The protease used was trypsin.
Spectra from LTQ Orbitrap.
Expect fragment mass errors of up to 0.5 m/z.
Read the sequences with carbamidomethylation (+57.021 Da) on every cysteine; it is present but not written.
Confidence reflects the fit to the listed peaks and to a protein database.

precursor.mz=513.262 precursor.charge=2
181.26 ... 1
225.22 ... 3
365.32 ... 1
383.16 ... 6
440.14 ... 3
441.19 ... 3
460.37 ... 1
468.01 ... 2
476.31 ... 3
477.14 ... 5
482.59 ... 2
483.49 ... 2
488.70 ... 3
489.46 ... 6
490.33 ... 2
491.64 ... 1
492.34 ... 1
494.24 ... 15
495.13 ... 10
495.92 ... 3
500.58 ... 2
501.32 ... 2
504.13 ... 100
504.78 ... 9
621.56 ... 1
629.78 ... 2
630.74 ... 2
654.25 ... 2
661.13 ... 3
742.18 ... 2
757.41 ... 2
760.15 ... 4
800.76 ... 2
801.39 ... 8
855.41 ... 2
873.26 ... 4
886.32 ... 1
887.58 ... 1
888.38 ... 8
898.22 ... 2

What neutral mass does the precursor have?
Neutral mass: 1024.509 Da; formula: (m/z − 1.00728) × 2.

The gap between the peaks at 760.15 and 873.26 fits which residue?
Spacing 113.11 -> leucine or isoleucine (L/I), residue mass 113.08.

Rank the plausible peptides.
HSFCEVLK[Label:13C(6)]
Confidence in the match: very high

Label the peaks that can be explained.
y4-H2O at 476.31, y4-NH3 at 477.14, y4 at 494.24, prec-H2O++ at 504.13, b5 at 661.13, b6 at 760.15, y6 at 801.39, b7-H2O at 855.41, b7 at 873.26, y7 at 888.38

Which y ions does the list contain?
y4, y6 and y7.